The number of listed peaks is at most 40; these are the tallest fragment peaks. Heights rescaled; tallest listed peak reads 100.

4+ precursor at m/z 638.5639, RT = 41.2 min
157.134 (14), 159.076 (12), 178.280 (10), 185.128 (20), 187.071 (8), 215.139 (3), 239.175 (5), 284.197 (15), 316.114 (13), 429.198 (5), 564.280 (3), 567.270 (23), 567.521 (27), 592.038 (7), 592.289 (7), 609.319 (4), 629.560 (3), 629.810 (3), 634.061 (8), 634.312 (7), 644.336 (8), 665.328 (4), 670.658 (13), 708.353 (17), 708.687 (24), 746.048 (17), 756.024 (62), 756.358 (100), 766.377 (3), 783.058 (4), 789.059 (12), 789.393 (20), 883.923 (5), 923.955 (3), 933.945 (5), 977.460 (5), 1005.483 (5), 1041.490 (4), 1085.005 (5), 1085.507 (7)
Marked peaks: 564.280 [y(4)], 665.328 [y(5) +T], 766.377 [y(6) +T], 923.955 [y(16)^2], 1005.483 [y(17)^2 +Y], 670.658 [y(17)^3], 708.353 [y(18)^3 +I], 746.048 [y(19)^3 +I], 789.059 [y(20)^3 +E], 187.071 [b(2) +DA], 316.114 [b(3) +E], 429.198 [b(4) +I], 159.076 [a(2)], 634.061 [precursor-H2O^4], 634.312 [precursor-NH3^4], 708.687 [y(18)^3 isotope], 789.393 [y(20)^3 isotope]
ID: DAEIIYGHNATTKEELTTM[+15.9949]IER 90%
Error: -0.3 ppm
Share of listed intensity explained: 34%
Protein match: Mannose-6-phosphate isomerase ManA (manA, O31646)
Species: Bacillus subtilis
Observed mass: 2550.226 Da
Order taken from the database: D1-A2, G7-L16, M19-R22

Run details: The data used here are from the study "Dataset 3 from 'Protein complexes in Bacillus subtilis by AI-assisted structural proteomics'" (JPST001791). The sample under study is from Bacillus subtilis subsp. subtilis str. 168. Sample conditions: strain: 168; material: cells, soluble proteome; treatment: in-cell crosslinking with DSSO; extract: crosslinked peptides enriched by cation exchange and size exclusion chromatography. Enzymatic digestion was performed using trypsin. MS instrument: Orbitrap Fusion Lumos.